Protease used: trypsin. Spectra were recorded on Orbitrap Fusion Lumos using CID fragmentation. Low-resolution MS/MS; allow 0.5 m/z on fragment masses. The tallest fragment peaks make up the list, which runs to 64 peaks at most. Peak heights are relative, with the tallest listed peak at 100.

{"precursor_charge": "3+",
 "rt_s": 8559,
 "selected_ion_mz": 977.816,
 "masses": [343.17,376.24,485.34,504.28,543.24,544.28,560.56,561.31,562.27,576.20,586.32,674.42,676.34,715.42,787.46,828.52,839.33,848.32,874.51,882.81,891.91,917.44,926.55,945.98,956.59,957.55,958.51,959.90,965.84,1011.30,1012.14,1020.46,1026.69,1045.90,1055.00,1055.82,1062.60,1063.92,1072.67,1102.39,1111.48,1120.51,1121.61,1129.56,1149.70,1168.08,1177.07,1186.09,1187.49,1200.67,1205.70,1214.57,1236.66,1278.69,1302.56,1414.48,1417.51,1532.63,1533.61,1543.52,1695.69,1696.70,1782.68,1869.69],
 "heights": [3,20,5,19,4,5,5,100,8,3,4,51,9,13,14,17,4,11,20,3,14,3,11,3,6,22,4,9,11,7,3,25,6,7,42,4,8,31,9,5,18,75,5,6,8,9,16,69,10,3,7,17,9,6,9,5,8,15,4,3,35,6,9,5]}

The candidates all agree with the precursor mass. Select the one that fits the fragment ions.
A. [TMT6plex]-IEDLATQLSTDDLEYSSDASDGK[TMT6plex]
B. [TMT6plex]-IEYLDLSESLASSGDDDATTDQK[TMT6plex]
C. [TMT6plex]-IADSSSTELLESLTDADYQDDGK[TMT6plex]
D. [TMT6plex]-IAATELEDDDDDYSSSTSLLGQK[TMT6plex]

Choice D ([TMT6plex]-IAATELEDDDDDYSSSTSLLGQK[TMT6plex]).

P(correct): 99%
What each peak is: y1 at 376.24, y2 at 504.28, y3 at 561.31, y4 at 674.42, y5 at 787.46, y6 at 874.51, y8 at 1062.60, y9 at 1149.70, y10 at 1236.66, b1 at 343.17, b3 at 485.34, b4 at 586.32, b5 at 715.42, b6 at 828.52, b7 at 957.55, b9 at 1187.49, b10 at 1302.56, b11 at 1417.51, b12 at 1532.63, b13 at 1695.69, b13 2+ at 848.32, b14 at 1782.68, b14 2+ at 891.91, b15 at 1869.69, b19 2+ at 1129.56, b20 2+ at 1186.09, b21 2+ at 1214.57, b22 2+ at 1278.69, y3-H2O at 543.24, y3-NH3 at 544.28, b13-H2O 2+ at 839.33, b14-H2O 2+ at 882.81, b15-H2O 2+ at 926.55, b17-H2O 2+ at 1020.46, b18-H2O 2+ at 1063.92, b19-H2O 2+ at 1120.51, b20-H2O 2+ at 1177.07, b21-H2O 2+ at 1205.70, b8 or b18 2+ at 1072.67, y3 isotope at 562.27, b12 isotope at 1533.61, b13 isotope at 1696.70